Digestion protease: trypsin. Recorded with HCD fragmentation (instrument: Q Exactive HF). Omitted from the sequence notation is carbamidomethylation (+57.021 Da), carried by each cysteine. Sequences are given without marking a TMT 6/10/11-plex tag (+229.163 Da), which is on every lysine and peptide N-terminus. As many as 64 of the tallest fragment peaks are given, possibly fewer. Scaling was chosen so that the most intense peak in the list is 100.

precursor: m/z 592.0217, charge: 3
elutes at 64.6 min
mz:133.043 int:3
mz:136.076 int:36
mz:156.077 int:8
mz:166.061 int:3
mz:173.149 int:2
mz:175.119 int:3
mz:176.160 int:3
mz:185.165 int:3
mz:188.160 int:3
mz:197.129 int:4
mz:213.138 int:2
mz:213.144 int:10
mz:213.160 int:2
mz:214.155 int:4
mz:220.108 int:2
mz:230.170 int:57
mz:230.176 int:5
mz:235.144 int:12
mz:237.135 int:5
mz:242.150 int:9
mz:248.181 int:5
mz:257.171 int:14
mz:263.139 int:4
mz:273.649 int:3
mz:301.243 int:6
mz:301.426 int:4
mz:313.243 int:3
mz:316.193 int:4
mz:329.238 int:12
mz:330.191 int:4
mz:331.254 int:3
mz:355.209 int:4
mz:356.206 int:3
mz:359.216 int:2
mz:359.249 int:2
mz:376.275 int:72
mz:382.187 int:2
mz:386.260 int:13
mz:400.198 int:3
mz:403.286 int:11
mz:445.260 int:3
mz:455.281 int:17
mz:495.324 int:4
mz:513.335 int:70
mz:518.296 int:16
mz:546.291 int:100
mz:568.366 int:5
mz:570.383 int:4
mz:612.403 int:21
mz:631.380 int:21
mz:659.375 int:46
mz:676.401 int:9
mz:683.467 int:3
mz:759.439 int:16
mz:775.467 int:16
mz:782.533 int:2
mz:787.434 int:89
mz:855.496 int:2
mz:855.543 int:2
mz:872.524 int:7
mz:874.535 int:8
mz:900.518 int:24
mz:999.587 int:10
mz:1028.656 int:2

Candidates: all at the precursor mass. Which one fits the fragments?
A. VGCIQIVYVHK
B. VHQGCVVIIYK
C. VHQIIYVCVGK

VGCIQIVYVHK (A). Matched b and y ions by option: 13 for A, 2 for B and 2 for C.

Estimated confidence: 99%
Peak annotations: imm(C(cam)) at 133.043, imm(Y) at 136.076, internal-IV-28 at 185.165, internal-IV at 213.160, internal-IQ-28 at 214.155, intact tag at 230.170, internal-VY-28 at 235.144, internal-VH at 237.135, internal-IQ at 242.150, y(2)^2+ at 257.171, internal-VY at 263.139, a(1) at 301.243, b(1) at 329.238, y(1)-17 at 359.249, y(1) at 376.275, b(2) at 386.260, internal-YVH at 400.198, y(2)-18 at 495.324, y(2) at 513.335, a(3) at 518.296, b(3) at 546.291, y(3) at 612.403, a(4) at 631.380, b(4) at 659.375, a(5) at 759.439, y(4) at 775.467, b(5) at 787.434, a(6) at 872.524, y(5) at 874.535, b(6) at 900.518, b(7) at 999.587